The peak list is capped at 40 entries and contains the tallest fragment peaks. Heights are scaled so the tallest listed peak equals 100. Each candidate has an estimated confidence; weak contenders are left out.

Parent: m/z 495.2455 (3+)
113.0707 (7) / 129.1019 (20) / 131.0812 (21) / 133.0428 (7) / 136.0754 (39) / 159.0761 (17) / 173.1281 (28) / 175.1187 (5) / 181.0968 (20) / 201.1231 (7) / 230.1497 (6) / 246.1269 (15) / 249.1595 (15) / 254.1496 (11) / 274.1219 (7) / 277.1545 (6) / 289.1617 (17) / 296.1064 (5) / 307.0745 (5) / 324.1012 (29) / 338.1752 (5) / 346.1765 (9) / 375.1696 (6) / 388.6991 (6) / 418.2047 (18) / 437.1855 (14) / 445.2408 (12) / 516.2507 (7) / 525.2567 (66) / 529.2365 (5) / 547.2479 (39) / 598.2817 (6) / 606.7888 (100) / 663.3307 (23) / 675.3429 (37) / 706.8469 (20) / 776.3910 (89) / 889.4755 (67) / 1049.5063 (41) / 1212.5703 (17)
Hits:
1. ASIYC[Carbamidomethyl]LTKEEGGR (very high, 99%)
Modifications: carbamidomethylation on C5; Monoisotopic mass: 1482.7137 Da; Bond coverage: 11 of 12; Observed mass: 1482.715 Da; Stretches of unproven order: none
Identified fragments:
mz,ion
131.0812,a2
133.0428,Imm-C(cam)
136.0754,Imm-Y
159.0761,b2
173.1281,int SI-CO
175.1187,y1
201.1231,int SI
230.1497,int TK
246.1269,int C[Carbamidomethyl]L-CO
249.1595,int IY-CO
254.1496,b3-H2O
274.1219,int C[Carbamidomethyl]L
277.1545,int IY
289.1617,y3
296.1064,int YC[Carbamidomethyl]-CO
324.1012,int YC[Carbamidomethyl]
338.1752,y6++
375.1696,int C[Carbamidomethyl]LT
388.6991,y7++
418.2047,y4
437.1855,int IYC[Carbamidomethyl]
445.2408,y8++
516.2507,y9-H2O++
525.2567,y9++
529.2365,y5-H2O
547.2479,y5
598.2817,b10++
606.7888,y10++
663.3307,y11++
675.3429,y6
706.8469,y12++
776.3910,y7
889.4755,y8
1049.5063,y9
1212.5703,y10

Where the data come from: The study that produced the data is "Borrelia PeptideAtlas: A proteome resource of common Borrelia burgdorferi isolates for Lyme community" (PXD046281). The biological material was derived from Borreliella burgdorferi.